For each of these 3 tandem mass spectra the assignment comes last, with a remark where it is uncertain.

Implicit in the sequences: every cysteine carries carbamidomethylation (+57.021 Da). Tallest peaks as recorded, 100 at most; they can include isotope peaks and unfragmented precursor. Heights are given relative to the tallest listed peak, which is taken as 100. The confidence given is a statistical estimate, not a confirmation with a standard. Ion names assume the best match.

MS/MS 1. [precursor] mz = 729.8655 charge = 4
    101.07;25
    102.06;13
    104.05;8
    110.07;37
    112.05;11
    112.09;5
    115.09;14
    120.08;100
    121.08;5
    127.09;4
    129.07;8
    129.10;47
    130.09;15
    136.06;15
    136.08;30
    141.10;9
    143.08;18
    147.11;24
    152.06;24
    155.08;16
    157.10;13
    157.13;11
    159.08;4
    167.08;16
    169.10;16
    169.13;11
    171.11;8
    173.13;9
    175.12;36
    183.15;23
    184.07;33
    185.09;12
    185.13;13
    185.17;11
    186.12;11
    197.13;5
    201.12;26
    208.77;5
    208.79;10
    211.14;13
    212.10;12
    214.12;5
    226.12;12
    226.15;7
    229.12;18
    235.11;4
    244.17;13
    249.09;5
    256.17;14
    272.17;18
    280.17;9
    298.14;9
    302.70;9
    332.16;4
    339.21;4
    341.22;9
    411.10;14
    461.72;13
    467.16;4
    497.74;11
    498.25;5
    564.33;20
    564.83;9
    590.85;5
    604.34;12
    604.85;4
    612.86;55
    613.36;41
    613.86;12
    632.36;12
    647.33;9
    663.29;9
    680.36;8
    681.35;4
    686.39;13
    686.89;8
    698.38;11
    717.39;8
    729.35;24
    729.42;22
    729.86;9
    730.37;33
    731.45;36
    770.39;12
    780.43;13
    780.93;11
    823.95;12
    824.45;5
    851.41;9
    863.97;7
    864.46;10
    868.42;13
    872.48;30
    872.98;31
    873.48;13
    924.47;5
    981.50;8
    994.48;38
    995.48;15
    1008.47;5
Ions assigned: no ion series assigned
Peptide call: no peptide assigned

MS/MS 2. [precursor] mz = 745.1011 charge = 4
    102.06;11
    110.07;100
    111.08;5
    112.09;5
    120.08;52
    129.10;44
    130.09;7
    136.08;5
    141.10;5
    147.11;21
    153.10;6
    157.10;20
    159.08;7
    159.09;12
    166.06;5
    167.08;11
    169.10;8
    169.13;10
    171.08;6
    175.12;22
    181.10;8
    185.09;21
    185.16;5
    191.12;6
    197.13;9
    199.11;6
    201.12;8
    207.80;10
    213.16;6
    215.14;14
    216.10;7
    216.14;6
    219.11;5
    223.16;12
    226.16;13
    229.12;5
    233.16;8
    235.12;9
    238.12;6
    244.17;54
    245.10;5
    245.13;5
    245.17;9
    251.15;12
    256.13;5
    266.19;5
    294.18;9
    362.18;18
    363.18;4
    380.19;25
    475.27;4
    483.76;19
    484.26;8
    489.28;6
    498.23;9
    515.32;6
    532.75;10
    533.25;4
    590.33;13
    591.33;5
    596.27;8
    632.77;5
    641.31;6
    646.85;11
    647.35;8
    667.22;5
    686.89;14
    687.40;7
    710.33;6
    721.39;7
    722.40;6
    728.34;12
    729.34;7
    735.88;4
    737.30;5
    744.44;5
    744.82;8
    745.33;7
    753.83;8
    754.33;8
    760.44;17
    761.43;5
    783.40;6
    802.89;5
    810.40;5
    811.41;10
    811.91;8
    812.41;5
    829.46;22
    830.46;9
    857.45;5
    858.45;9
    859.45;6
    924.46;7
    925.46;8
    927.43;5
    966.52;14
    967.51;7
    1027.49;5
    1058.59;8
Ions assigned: no ion series assigned
Peptide call: unidentified

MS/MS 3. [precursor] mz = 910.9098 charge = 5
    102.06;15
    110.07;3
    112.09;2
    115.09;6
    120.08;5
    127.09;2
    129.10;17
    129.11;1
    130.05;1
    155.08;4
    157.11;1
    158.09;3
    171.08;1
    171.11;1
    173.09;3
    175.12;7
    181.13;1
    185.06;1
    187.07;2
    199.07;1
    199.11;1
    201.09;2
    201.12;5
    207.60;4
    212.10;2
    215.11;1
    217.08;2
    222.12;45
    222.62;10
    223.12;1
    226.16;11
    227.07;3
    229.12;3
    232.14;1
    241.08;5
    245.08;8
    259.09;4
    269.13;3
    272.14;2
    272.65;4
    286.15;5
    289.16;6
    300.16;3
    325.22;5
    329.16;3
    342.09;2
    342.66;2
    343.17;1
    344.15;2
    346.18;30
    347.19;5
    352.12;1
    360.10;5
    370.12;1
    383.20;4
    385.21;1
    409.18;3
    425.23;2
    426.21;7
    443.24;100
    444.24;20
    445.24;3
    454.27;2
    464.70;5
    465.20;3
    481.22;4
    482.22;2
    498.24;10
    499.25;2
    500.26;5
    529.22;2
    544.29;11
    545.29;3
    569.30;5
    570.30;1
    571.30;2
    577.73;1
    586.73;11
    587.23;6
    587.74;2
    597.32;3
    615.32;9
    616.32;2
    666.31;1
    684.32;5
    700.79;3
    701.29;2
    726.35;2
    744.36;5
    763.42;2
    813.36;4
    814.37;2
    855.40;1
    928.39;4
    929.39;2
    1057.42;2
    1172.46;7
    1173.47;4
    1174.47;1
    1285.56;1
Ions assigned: no ion series assigned
Peptide call: not identified

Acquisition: The biological source of the sample is Neurospora crassa. Source instrument: Q Exactive.